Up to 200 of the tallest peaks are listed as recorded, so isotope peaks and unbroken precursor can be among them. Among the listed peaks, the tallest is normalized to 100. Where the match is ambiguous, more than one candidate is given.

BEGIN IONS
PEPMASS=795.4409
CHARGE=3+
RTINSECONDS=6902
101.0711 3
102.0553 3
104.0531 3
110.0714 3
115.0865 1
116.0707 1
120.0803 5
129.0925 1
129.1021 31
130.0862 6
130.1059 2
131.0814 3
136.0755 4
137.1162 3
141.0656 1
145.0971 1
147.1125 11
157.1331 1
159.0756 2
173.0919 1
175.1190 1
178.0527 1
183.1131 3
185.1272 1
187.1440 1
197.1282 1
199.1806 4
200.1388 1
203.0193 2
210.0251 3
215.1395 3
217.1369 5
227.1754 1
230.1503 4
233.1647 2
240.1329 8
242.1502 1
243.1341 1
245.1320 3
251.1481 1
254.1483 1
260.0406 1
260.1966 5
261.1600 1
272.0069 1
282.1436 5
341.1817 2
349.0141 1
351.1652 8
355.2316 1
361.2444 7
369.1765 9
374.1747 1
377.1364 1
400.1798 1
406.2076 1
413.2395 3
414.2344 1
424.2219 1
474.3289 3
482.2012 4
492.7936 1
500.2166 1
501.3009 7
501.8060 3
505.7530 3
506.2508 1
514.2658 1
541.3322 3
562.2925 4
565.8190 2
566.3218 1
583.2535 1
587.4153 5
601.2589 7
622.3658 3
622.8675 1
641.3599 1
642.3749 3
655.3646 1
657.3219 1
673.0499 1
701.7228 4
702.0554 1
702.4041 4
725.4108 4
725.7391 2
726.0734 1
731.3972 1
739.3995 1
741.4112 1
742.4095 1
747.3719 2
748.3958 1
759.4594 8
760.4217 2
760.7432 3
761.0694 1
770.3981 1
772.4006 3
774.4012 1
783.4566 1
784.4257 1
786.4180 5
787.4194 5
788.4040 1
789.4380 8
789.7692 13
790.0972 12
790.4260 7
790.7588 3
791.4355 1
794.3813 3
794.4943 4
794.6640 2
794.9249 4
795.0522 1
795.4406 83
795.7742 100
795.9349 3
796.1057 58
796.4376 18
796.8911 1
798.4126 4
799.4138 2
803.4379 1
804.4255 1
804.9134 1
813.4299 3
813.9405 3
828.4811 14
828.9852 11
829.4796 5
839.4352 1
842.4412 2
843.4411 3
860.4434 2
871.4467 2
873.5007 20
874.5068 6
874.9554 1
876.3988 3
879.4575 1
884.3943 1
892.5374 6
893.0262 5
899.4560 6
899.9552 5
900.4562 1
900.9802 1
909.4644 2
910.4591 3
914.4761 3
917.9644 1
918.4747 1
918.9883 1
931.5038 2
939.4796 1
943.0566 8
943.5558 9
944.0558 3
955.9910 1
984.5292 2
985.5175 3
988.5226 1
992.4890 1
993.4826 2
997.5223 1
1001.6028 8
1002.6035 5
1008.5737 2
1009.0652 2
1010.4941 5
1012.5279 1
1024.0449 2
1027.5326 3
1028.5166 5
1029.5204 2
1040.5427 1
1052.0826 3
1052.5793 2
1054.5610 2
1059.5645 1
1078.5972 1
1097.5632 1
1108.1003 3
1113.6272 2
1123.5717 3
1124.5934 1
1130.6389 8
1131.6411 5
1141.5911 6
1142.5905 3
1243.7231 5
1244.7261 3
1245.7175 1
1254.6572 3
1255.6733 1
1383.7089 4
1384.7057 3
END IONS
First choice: [Gln->pyro-Glu]-QVASMTKPTTIIEKNGDILTLK
How sure: 99%
Error: -1.0 ppm
Explained intensity: 76%
Protein match: Fatty acid-binding protein, heart (FABP3, P05413)
Protein positions: 32-53
Fragment annotation:
  795.7742 parent+++ iso1
  795.4406 parent+++
  796.1057 parent+++ iso2
  129.1021 y1-H2O+
  873.5007 y8+
  796.4376 parent+++ iso3
  828.4811 y15++
  789.7692 parent-H2O+++ iso1
  790.0972 parent-H2O+++ iso2
  147.1125 y1+
  828.9852 y15++ iso1
  943.5558 y17++ iso1
  369.1765 b4+
  1001.6028 y9+
  943.0566 y17++
  789.4380 parent-H2O+++
  1130.6389 y10+
  351.1652 b4-H2O+
  759.4594 y7+
  601.2589 b6+
  790.4260 parent-H2O+++ iso3
  361.2444 y3+
  501.3009 y9++
  1141.5911 b11+
  874.5068 y8+ iso1
  899.4560 b17++
  892.5374 y16++
  130.0862 y1-NH3+
  260.1966 y2+
  899.9552 b17++ iso1
  1243.7231 y11+
  829.4796 y15++ iso2
  587.4153 y5+
  1002.6035 y9+ iso1
  1028.5166 b10+
  1131.6411 y10+ iso1
  282.1436 b3+
  1010.4941 b10-H2O+
  725.4108 y20+++
  482.2012 b5-H2O+
  199.1806 internal II-CO
  1383.7089 b13+
  230.1503 internal TK
  562.2925 b11-H2O++
  701.7228 y19+++
  474.3289 y4+
  622.3658 y11++
  1123.5717 b11-H2O+
  104.0531 imm(M)
  1142.5905 b11+ iso1
  131.0814 internal AS-CO
  183.1131 a2+
  1244.7261 y11+ iso1
  102.0553 imm(E)
  101.0711 imm(Q)
  813.4299 b15++
  413.2395 internal PTTI
  944.0558 y17++ iso2
  505.7530 b10-H2O++
  1052.0826 y19++
  215.1395 internal TI
  501.8060 y9++ iso1
  1384.7057 b13+ iso1
  565.8190 y10++
  1008.5737 y18++
  341.1817 a4+
  1054.5610 b20-NH3++
  725.7391 y20+++ iso1
  1029.5204 b10+ iso1
  159.0756 internal AS
  1052.5793 y19++ iso1
  130.1059 y1-H2O+ iso1
  1113.6272 y10-NH3+
  187.1440 internal TI-CO
  500.2166 b5+
  955.9910 b18++
  141.0656 internal AS-H2O
  804.9134 b15-NH3++
  583.2535 b6-H2O+
  566.3218 y10++ iso1
  492.7936 y9-NH3++
  804.4255 b15-H2O++
  227.1754 internal II
  243.1341 internal IE
  702.0554 y19+++ iso1
  197.1282 internal TI-H2O
  254.1483 a3+
  400.1798 internal NGDI
  726.0734 y20+++ iso2
  622.8675 y11++ iso1
  1078.5972 y20-H2O++
  900.4562 b17++ iso2
  655.3646 internal PTTIIE
  506.2508 b10-H2O++ iso1
  1012.5279 b19++

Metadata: The biological material was derived from Homo sapiens. Enzymatic digestion was performed using trypsin. Acquired with HCD fragmentation.